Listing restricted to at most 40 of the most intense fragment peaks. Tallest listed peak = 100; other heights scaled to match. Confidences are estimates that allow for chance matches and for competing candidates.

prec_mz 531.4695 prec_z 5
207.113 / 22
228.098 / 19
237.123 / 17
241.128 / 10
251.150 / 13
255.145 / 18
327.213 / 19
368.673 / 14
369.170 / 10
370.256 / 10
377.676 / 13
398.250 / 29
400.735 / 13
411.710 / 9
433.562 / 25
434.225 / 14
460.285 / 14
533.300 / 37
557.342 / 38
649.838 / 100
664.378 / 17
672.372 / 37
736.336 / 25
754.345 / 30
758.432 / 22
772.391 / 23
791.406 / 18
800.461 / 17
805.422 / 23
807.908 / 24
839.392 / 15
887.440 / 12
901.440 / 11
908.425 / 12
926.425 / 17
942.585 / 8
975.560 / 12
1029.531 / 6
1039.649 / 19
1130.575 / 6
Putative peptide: ATPRPDSNSLASSAPATKDNPDGKQK
Estimated confidence: very likely
Other contenders: none close
Molecular formula: C109H181N35O42; Monoisotopic mass: 2652.3103 Da; Mass error: +0.3 ppm; Explained intensity: 36%; Bond coverage: 10 of 25; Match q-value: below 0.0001; Protein: Treacle protein (Tcof1, O08784); Residues: 1065-1090; Taxon: Mus musculus; Observed mass: 2652.311 Da; Residues the ladder does not order: A1-N8, S12-A14, P15-A16, D19-N20, P21-D22, G23-K26
Marked peaks: 649.838 [y(12)^2], 672.372 [y(6)], 433.562 [y(12)^3], 807.908 [y(16)^2], 772.391 [y(15)^2], 926.425 [b(9)], 839.392 [b(8)], 460.285 [y(4)], 908.425 [b(9)-H2O], 901.440 [y(8)], 1130.575 [y(10)], 1029.531 [y(9)]

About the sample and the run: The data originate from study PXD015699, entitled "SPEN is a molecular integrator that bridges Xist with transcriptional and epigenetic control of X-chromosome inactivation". Sampled organism(s): Mus musculus. Conditions of this sample: material: nuclear extract; extract: GFP-trap immunoprecipitate. Digestion: trypsin. Acquired on Q Exactive HF-X with HCD.